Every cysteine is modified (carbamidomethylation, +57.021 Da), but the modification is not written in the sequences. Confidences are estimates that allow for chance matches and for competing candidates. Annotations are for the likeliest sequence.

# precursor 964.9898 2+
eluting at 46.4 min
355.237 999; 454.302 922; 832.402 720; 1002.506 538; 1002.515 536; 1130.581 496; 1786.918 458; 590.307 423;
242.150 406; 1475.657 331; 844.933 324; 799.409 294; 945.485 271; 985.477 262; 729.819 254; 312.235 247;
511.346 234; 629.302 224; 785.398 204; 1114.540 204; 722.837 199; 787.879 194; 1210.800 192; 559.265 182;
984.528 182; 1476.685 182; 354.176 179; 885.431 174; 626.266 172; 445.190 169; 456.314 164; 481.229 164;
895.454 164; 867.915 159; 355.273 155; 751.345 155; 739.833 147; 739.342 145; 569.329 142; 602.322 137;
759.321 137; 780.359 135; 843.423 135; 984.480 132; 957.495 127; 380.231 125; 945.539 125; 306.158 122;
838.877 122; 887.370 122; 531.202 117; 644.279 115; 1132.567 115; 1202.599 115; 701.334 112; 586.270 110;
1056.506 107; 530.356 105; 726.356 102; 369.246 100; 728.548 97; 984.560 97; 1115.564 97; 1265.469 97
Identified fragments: 306.16 = y2 +MR | 590.31 = y5 +GLN | 832.40 = y7 +NQ | 945.49 = y8 +L | 1002.52 = y9 +G | 1130.58 = y10 +Q | 1475.66 = y14 | 787.88 = y15++ +V | 1786.92 = y17 +VI | 242.15 = b2 +[Carbamyl]-VV | 355.24 = b3 +I | 454.30 = b4 +V | 799.41 = b8 | 984.48 = b10 +QG | 701.33 = y6-NH3 | 985.48 = y9-NH3 | 729.82 = y14-NH3++ | 885.43 = y17-NH3++ | 369.25 = int VIVG
ID: [Carbamyl]-VVIVGCGAQGLNQGLNMR
Confidence in the match: probable, 90%
Formula: C79H137N27O25S2; Monoisotopic mass: 1927.9720 Da; Intensity explained: 50%; Bond coverage: 10 of 17; Source protein: Ketol-acid reductoisomerase (NADP(+)) (ilvC, P58256); Position in protein: 40-57; Taxon: Escherichia coli; Neutral mass: 1927.965 Da; Residues the ladder does not order: G5-A8, N12-Q13, G14-N16, M17-R18

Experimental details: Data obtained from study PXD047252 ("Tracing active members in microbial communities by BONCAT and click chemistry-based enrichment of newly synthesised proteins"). Species listed for the study: Saccharomyces cerevisiae and Escherichia coli str. K-12 substr. W3110. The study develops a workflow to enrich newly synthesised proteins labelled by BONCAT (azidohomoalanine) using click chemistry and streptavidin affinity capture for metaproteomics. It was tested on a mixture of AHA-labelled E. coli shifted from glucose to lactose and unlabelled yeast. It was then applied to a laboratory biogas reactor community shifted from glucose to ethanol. The sample: extract: newly synthesised protein eluate (amino acid-blocked streptavidin beads). Peptides were generated by digestion with trypsin. Spectra from Bruker Daltonics timsTOF series.